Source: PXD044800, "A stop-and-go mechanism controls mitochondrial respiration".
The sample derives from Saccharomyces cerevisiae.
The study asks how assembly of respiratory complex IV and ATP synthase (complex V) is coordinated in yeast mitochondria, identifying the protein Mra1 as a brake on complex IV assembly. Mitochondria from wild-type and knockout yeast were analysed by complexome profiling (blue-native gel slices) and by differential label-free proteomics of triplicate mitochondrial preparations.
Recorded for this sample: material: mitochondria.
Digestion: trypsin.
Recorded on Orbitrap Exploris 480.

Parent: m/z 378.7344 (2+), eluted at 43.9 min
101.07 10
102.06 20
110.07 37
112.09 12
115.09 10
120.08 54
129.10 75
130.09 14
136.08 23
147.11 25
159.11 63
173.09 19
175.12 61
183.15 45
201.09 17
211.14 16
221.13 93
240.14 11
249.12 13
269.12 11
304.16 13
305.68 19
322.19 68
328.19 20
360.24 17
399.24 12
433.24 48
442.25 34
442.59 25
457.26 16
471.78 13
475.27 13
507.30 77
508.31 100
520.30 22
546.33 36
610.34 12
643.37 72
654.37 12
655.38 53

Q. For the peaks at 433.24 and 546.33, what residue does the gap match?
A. With a residue mass of 113.08, leucine or isoleucine (L/I) matches the gap of 113.09.

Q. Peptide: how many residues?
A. 7 residues.

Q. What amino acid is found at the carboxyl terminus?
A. Lysine, K.

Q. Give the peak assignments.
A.
147.11  y1 +K
433.24  y4 +SAQ
546.33  y5 +L
643.37  y6 +P
322.19  y6^2+
211.14  b2 +LP
129.10  y1-H2O
130.09  y1-NH3
183.15  a2
101.07  imm(Q)

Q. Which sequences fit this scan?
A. LPLSAQK [90%]

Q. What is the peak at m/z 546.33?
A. mz=546.33; ion=y5; description=the last 5 residues (LSAQK), charge 1+

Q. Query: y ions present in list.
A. y1, y4, y5 and y6.

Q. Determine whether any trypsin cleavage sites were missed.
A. No missed cleavages.

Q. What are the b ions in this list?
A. b2.